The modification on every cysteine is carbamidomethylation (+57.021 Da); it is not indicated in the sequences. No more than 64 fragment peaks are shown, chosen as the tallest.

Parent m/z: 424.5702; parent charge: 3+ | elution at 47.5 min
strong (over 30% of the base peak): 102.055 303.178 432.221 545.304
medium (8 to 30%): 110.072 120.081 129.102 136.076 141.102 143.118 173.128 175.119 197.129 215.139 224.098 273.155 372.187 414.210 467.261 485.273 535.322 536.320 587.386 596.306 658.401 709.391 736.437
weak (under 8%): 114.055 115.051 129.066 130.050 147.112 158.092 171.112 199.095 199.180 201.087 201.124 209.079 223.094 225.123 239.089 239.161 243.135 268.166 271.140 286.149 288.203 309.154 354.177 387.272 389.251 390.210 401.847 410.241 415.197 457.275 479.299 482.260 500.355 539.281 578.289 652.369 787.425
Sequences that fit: {"ELK[+114.0429]ELLEQR": "firm"}
Modified residues: a diglycine remnant of ubiquitin on K3; Molecular formula: C54H94N16O19; Error: +0.5 ppm; Explained intensity: 56%; Source protein: Dedicator of cytokinesis protein 2 (Dock2, Q8C3J5); Location: 864-872; Precursor neutral mass: 1270.689 Da; Order not fixed by the main ion series: E1-L2, E4-L5
Marked peaks:
mz,ion
102.055,a1+
158.092,y1-NH3+
175.119,y1+
215.139,a2+
225.123,b2-H2O+
243.135,b2+
273.155,y4++
286.149,y2-NH3+
303.178,y2+
354.177,internal K[+114.0429]E-H2O
372.187,internal K[+114.0429]E
414.210,y3-H2O+
415.197,y3-NH3+
432.221,y3+
457.275,a3+
467.261,b3-H2O+
485.273,b3+
545.304,y4+
596.306,b4-H2O+
709.391,b5-H2O+
787.425,y6+

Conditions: The sample is from Mus musculus. The sample: material: macrophages; treatment: lipopolysaccharide; extract: K-ε-GG ubiquitin remnant peptide enrichment. The digesting enzyme was trypsin. Data were collected with HCD fragmentation on Q Exactive.